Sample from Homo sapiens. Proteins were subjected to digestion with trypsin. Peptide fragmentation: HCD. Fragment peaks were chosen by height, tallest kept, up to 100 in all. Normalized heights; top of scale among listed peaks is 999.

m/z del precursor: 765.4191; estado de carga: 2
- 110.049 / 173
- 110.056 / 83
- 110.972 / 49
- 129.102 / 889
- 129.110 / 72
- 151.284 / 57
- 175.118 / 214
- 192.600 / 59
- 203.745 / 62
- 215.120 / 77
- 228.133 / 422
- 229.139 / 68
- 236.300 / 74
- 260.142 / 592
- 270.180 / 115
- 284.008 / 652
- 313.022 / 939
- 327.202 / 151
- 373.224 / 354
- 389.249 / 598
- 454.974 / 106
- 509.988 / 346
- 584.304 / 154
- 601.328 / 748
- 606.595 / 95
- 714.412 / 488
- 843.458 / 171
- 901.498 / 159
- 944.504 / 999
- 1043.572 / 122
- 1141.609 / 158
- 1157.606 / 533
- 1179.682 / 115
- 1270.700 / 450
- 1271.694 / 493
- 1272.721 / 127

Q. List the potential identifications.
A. MKINVTEIPDTLR
Match probability: 99%

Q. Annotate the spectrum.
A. 175.118 is y1, 389.249 is y3, 601.328 is y5, 714.412 is y6, 843.458 is y7, 944.504 is y8, 1043.572 is y9, 1157.606 is y10, 1270.700 is y11, 260.142 is b2, 373.224 is b3, 584.304 is y5-NH3, 228.133 is int. IN, 327.202 is int. INV, 1271.694 is y11 isotope

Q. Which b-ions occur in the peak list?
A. b2 and b3.

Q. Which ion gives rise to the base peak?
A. Ion y8 is the peak at m/z 944.504: the last 8 residues (TEIPDTLR), charge 1+.